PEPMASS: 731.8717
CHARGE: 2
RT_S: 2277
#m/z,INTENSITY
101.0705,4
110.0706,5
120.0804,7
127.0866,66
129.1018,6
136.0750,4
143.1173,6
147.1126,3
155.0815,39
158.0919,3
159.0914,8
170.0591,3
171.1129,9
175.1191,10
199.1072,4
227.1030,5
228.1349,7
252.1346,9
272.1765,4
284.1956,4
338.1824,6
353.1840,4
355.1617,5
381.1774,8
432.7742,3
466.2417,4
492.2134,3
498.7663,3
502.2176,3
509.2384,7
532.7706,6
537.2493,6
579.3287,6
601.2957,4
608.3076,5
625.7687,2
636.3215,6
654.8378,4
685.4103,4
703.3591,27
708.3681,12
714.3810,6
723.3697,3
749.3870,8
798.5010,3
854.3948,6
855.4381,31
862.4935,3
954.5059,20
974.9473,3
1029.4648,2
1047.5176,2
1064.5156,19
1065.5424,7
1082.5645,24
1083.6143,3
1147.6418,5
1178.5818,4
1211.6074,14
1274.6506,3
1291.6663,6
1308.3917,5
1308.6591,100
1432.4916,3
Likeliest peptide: GPPEQVFELYQR (98%)
Mods: none; Elemental formula: C67H99N17O20; Calculated mass: 1461.7252 Da; Cleavages seen: 10 of 11; From protein: Thyroglobulin (TG, P01266); Location: 776-787; Precursor neutral mass: 1461.729 Da
What each peak is:
* 101.0705 = imm(Q)
* 120.0804 = imm(F)
* 127.0866 = a2
* 136.0750 = imm(Y)
* 155.0815 = b2
* 158.0919 = y1-NH3
* 175.1191 = y1
* 199.1072 = internal PE-CO
* 227.1030 = internal PE
* 228.1349 = internal QV
* 252.1346 = b3
* 353.1840 = a4
* 355.1617 = internal PEQ
* 381.1774 = b4
* 466.2417 = y3
* 492.2134 = b5-NH3
* 509.2384 = b5
* 579.3287 = y4
* 601.2957 = internal PEQVF
* 608.3076 = b6
* 654.8378 = y10++
* 703.3591 = y11++
* 708.3681 = y5
* 855.4381 = y6
* 954.5059 = y7
* 1065.5424 = y8-NH3
* 1082.5645 = y8
* 1211.6074 = y9
* 1308.6591 = y10

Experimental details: The sample was sourced from Homo sapiens. The fragments were produced by HCD.